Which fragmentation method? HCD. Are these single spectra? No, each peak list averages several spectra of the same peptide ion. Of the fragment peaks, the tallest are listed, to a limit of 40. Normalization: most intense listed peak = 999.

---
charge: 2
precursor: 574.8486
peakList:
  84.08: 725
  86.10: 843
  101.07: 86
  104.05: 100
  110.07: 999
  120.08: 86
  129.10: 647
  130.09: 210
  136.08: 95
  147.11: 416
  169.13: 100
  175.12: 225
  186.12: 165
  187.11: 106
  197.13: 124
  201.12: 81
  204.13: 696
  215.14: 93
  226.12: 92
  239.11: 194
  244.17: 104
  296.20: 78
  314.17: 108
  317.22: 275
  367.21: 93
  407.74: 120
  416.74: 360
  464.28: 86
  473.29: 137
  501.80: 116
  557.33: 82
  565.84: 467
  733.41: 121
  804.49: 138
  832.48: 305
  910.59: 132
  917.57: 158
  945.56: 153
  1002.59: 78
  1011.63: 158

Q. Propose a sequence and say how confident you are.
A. {"HTARPGIVIGK": "99%"}

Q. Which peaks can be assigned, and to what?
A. 84.08 = immonium K-NH3, 86.10 = immonium L/I, 110.07 = immonium H, 129.10 = y1-H2O, 130.09 = y1-NH3, 147.11 = y1, 186.12 = y2-H2O, 187.11 = y2-NH3, 204.13 = y2, 239.11 = b2, 317.22 = y3, 367.21 = b7^2+, 407.74 = b8-H2O^2+, 416.74 = b8^2+, 464.28 = b9-H2O^2+, 473.29 = b9^2+, 501.80 = b10^2+, 565.84 = precursor-H2O^2+, 733.41 = b7, 804.49 = a8, 832.48 = b8, 910.59 = y9, 917.57 = a9, 945.56 = b9, 1002.59 = b10, 1011.63 = y10

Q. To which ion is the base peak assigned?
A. The ion observed at m/z 110.07 is immonium H. It represents the immonium ion of histidine.

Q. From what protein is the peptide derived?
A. Small ribosomal subunit protein uS3 (rpsC, P0A7V3), residues 69 to 79.